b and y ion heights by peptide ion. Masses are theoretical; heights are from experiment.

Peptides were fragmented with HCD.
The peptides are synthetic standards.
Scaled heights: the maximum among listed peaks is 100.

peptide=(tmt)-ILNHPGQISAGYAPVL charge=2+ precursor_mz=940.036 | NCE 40
132.102	2	y1
231.170	15	y2
328.223	19	y3
343.254	37	b1
399.260	3	y4
456.338	28	b2
551.832	15	b8^2
570.381	84	b3
595.348	12	b9^2
630.867	6	b10^2
659.377	22	b11^2
707.440	100	b4
740.909	2	b12^2
861.514	5	b6
989.573	8	b7
1102.657	3	b8
1317.748	2	b11

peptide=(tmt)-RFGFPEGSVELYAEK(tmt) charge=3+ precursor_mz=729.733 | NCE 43
193.639	4	b1^2
295.684	5	b3^2
376.276	100	y1
386.271	15	b1
417.745	11	b5^2
482.266	25	b6^2
505.318	66	y2
510.777	37	b7^2
554.293	65	b8^2
576.355	98	y3
603.827	21	b9^2
668.348	35	b10^2
724.890	4	b11^2
737.430	15	b4
739.419	50	y4
852.503	14	y5
963.525	12	b6
981.545	7	y6
1020.546	7	b7
1107.578	11	b8
1206.647	5	b9
1335.689	8	b10

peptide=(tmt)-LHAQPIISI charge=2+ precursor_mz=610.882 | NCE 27
219.134	9	y2
332.218	5	y3
340.208	28	b4^2
388.734	25	b5^2
445.276	100	b6^2
480.313	2	b2
501.819	38	b7^2
542.355	10	y5
545.335	12	b8^2
551.350	4	b3
679.409	29	b4
889.546	6	b6
1002.630	3	b7

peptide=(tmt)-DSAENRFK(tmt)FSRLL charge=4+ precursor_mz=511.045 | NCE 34
132.102	5	y1
245.186	3	y2
345.197	11	b1
432.229	13	b2
432.610	2	y8^3
451.730	7	b6^2
469.598	4	b8^3
470.624	100	y9^3
488.319	4	y4
496.826	14	y6^2
503.266	27	b3
513.638	1	y10^3
518.621	5	b9^3
537.317	1	y11^3
547.631	7	b10^3
566.328	27	y12^3
570.361	22	y7^2
599.665	2	b11^3
632.309	39	b4
635.388	6	y5
746.352	2	b5

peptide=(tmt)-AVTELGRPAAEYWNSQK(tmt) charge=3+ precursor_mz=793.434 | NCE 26
301.207	43	b1
376.276	57	y1
400.276	29	b2
478.790	100	b7^2
504.334	14	y2
591.366	29	y3
630.366	43	b4
662.875	86	b11^2
705.409	29	y4
744.406	43	b12^2
818.426	14	y12^2
837.446	14	b13^2
874.968	57	y13^2
891.489	14	y5
894.468	14	b14^2
990.013	43	y15^2
1002.013	14	b16^2
1039.547	29	y16^2
1054.552	29	y6
1422.721	29	y10

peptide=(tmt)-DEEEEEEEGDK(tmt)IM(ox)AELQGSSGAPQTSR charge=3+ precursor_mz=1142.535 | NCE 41
175.119	44	y1
262.151	20	y2
345.197	100	b1
363.199	17	y3
474.240	66	b2
491.257	4	y4
588.310	73	y5
603.282	61	b3
659.347	20	y6
716.369	30	y7
732.325	59	b4
803.401	24	y8
861.368	45	b5
889.404	43	b11^2
890.433	29	y9
945.946	17	b12^2
947.454	47	y10
990.410	39	b6
1075.513	25	y11
1119.453	26	b7
1188.597	28	y12
1248.495	12	b8
1305.517	6	b9
1317.639	8	y13
1388.676	17	y14
1420.544	32	b10

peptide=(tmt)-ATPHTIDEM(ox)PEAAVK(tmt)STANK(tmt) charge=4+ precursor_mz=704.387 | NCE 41
301.207	16	b1
318.687	93	b4^2
369.211	81	b5^2
376.276	30	y1
402.255	83	b2
425.753	8	b6^2
483.266	80	b7^2
490.319	18	y2
499.308	7	b3
547.788	33	b8^2
553.850	16	y6^2
561.356	17	y3
603.385	15	y7^2
621.305	12	b9^2
636.367	33	b4
638.903	27	y8^2
662.403	13	y4
674.422	55	y9^2
737.414	15	b5
738.943	14	y10^2
749.435	34	y5
787.469	100	y11^2
965.525	8	b7
1094.568	8	b8
1106.693	9	y6

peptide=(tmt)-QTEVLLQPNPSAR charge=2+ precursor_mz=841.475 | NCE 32
175.119	41	y1
246.156	7	y2
333.188	3	y3
358.229	77	b1
430.241	32	y4
459.276	24	b2
544.284	9	y5
588.319	73	b3
641.337	91	y6
687.387	70	b4
769.395	37	y7
800.472	87	b5
882.479	44	y8
913.556	75	b6
995.563	52	y9
1041.614	100	b7
1094.632	47	y10
1223.674	30	y11
1252.710	18	b9
1324.722	75	y12

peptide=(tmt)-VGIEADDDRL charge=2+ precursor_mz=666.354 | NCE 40
132.102	3	y1
288.203	83	y2
329.239	46	b1
386.260	41	b2
403.230	100	y3
499.344	40	b3
518.257	39	y4
600.807	6	b9^2
628.387	44	b4
699.424	14	b5
704.321	13	y6
814.451	35	b6
833.364	8	y7
929.478	42	b7
1003.469	22	y9
1044.505	21	b8

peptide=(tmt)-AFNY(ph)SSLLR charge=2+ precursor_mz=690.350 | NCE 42
175.119	100	y1
288.203	20	y2
301.207	43	b1
401.287	9	y3
448.276	23	b2
488.319	8	y4
562.319	42	b3
575.351	7	y5
805.348	14	b4
818.381	3	y6
892.380	11	b5
932.424	7	y7
979.412	13	b6
1079.492	8	y8
1092.496	3	b7

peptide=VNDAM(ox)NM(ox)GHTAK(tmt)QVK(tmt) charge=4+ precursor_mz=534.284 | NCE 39
214.119	16	b2
329.146	10	b3
376.276	27	y1
423.940	9	y7^3
442.947	7	y8^3
475.344	14	y2
480.834	30	y4^2
491.959	6	y9^3
516.352	59	y5^2
529.973	27	y10^3
566.876	100	y6^2
578.985	11	y11^3
602.664	25	y12^3
635.406	37	y7^2
641.006	24	y13^3
663.917	73	y8^2
679.020	18	y14^3
737.434	11	y9^2
794.456	15	y10^2
867.973	4	y11^2

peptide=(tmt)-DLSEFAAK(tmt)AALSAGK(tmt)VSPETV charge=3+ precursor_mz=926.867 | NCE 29
345.197	31	b1
445.229	38	y4
458.281	19	b2
532.261	19	y5
545.313	6	b3
660.882	81	b8^2
674.356	19	b4
696.400	75	b9^2
731.919	100	b10^2
788.461	100	b11^2
821.424	12	b5
831.977	56	b12^2
867.496	44	b13^2
892.461	19	b6
896.006	12	b14^2
908.551	25	y14^2
944.069	25	y15^2
963.498	12	b7
979.588	12	y16^2
988.588	6	y7
1045.609	38	y8
1053.122	25	y17^2
1116.646	19	y9
1117.643	19	y18^2
1124.169	19	b16^2
1161.159	19	y19^2
1167.685	50	b17^2
1203.678	44	y10
1217.702	12	y20^2
1316.762	19	y11
1387.799	12	y12
1458.837	12	y13

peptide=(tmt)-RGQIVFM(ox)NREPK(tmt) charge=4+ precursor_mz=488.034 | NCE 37
193.639	7	b1^2
222.150	7	b2^2
237.168	25	y2^2
286.179	14	b3^2
342.721	15	b4^2
376.276	26	y1
379.740	5	y4^2
386.271	1	b1
389.544	2	y7^3
392.256	41	b5^2
436.761	17	y5^2
443.293	9	b2
449.922	13	b9^3
460.262	4	y9^3
465.790	53	b6^2
473.328	100	y2
492.936	8	b10^3
525.287	1	b11^3
539.307	13	b7^2
583.813	29	y7^2
596.329	5	b8^2
602.371	13	y3
633.347	14	y8^2
684.435	3	b4
689.889	2	y9^2
783.504	2	b5
787.427	1	b11^2